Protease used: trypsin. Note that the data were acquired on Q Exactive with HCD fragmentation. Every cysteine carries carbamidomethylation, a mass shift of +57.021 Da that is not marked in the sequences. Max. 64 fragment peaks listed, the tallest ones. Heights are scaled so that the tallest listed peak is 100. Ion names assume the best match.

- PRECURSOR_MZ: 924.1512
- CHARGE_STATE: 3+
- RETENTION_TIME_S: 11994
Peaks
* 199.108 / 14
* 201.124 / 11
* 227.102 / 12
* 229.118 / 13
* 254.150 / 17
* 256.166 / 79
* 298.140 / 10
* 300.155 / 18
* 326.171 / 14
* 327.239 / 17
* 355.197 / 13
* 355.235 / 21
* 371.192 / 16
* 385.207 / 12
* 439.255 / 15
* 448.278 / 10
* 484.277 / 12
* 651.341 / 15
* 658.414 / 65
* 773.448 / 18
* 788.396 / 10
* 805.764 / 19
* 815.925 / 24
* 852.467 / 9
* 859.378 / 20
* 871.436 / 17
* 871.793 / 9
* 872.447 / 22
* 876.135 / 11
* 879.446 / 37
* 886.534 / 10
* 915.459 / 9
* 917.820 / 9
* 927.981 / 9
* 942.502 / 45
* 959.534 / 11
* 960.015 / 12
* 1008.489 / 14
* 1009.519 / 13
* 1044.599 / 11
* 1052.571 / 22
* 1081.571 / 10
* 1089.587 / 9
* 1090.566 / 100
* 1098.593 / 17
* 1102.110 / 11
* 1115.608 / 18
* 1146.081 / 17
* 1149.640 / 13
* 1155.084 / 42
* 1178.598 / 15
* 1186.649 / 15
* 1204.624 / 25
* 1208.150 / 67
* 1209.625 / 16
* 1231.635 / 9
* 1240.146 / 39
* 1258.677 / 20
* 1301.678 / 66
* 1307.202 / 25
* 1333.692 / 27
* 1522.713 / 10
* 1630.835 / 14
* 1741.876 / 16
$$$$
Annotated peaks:
- 448.278: y4
- 658.414: y6 +PI
- 773.448: y7 +D
- 886.534: y8 +L
- 1044.599: y10 +SA
- 1204.624: y11 +C
- 1301.678: y12 +P
- 651.341: y12²⁺
- 1009.519: y18²⁺
- 852.467: b8
- 1741.876: y16-CH4SO
ID: TIAIQPEVILM[Oxidation]DEPCSALDPISTLK (high)
Mass error: +5.0 ppm; Intensity explained: 19%; Backbone bonds with an ion: 9 of 24; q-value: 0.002; Observed mass: 2769.432 Da; Order not fixed by the main ion series: T1-E7, I9-E13, S16-A17, P20-I21, S22-K25